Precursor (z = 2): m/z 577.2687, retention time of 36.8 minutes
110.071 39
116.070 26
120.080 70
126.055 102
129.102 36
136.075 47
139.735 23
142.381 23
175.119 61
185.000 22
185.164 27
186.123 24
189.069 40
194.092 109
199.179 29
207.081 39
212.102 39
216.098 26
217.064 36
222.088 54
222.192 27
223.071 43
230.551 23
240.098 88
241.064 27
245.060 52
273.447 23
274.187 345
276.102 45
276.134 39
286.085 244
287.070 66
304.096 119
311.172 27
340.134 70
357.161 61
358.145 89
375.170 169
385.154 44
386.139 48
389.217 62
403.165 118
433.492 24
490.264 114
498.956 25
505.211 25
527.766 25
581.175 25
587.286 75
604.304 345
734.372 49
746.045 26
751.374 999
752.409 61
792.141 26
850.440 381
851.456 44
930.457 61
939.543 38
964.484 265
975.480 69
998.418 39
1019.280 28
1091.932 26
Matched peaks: 175.119 = y1 +R | 274.187 = y2 +V | 389.217 = y3 +D | 490.264 = y4 +T | 604.304 = y5 +N | 751.374 = y6 +F | 850.440 = y7 +V | 964.484 = y8 +N | 304.096 = b2 +(+42.01)-M(+15.99)N | 403.165 = b3 +V | 240.098 = b2-CH4SO | 286.085 = b2-H2O | 287.070 = b2-NH3 | 385.154 = b3-H2O | 386.139 = b3-NH3 | 276.102 = a2 | 375.170 = a3 | 216.098 = internal-NT | 120.080 = imm(F)
Candidates, best first:
1. (+42.01)-M(+15.99)NVFNTDVR [99%]
Modified residues: acetylation on the N-terminus and oxidation on M1; Chemical formula: C48H76N14O17S; Precursor error: -0.4 ppm; Intensity explained: 66%; Bonds covered: 8 of 8; From protein: Sarcoplasmic/endoplasmic reticulum calcium ATPase 1 (ATP2A1, O14983); Protein positions: 452-460; Protein's organism: Homo sapiens; Measured neutral mass: 1152.523 Da

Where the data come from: Source organism: Homo sapiens. The digestion used trypsin. Fragmentation technique: HCD.